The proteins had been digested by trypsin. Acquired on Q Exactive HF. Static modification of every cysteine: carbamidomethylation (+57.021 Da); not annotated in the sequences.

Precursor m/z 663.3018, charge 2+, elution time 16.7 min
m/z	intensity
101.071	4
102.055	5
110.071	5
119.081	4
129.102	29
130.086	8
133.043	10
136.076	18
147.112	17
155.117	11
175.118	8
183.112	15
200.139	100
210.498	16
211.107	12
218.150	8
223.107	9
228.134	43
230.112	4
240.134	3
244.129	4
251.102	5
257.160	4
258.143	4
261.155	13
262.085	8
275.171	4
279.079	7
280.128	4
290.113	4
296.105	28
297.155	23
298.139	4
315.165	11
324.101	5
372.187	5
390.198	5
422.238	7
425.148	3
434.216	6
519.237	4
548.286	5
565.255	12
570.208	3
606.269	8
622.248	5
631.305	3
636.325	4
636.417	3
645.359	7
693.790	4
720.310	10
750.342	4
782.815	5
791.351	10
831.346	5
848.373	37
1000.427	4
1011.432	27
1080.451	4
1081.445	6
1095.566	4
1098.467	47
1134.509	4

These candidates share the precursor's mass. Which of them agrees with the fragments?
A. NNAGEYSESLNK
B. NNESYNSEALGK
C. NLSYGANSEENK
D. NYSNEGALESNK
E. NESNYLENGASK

Answer: C
For the b and y ions, the match counts are 3 for A, 2 for B, 12 for C, 3 for D and 2 for E.

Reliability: 99%
Ion assignments: 147.112 (y1), 261.155 (y2), 390.198 (y3), 519.237 (y4), 606.269 (y5), 720.310 (y6), 791.351 (y7), 848.373 (y8), 1011.432 (y9), 1098.467 (y10), 228.134 (b2), 315.165 (b3), 129.102 (y1-H2O), 130.086 (y1-NH3), 244.129 (y2-NH3), 372.187 (y3-H2O), 831.346 (y8-NH3), 1080.451 (y10-H2O), 1081.445 (y10-NH3), 211.107 (b2-NH3), 297.155 (b3-H2O), 298.139 (b3-NH3), 200.139 (a2), 223.107 (int. SY-CO), 251.102 (int. SY), 102.055 (immonium E), 136.076 (immonium Y)